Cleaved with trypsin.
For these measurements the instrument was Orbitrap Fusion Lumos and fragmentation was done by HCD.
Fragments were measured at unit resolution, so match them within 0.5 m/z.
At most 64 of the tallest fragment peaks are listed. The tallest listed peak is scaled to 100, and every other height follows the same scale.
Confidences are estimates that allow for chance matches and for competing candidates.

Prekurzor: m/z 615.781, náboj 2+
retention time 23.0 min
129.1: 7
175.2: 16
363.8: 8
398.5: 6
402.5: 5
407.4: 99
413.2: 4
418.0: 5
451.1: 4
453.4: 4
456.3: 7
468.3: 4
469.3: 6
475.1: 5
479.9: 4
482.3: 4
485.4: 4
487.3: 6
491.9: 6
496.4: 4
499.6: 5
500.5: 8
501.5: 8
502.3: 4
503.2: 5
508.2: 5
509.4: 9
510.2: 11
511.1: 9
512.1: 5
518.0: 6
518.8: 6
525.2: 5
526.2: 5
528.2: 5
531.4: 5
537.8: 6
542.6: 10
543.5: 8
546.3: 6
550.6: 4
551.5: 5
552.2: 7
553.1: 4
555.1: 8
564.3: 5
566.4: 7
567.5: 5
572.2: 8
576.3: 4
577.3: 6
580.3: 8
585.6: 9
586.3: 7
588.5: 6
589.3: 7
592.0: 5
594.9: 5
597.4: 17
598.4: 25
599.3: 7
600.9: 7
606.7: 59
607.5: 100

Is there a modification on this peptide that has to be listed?
None.

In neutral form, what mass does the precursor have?
Using (m/z − 1.00728) × 2, the mass is 1229.547 Da.

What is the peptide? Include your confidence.
AGSSDSHNSGRR
Probability correct: 99%

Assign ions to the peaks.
{"b2+": 129.1, "y1+": 175.2, "y7++": 407.4, "y5-NH3+": 572.2, "y5+": 589.3, "parent-H2O++": 606.7}

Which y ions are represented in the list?
y1, y5 and y7.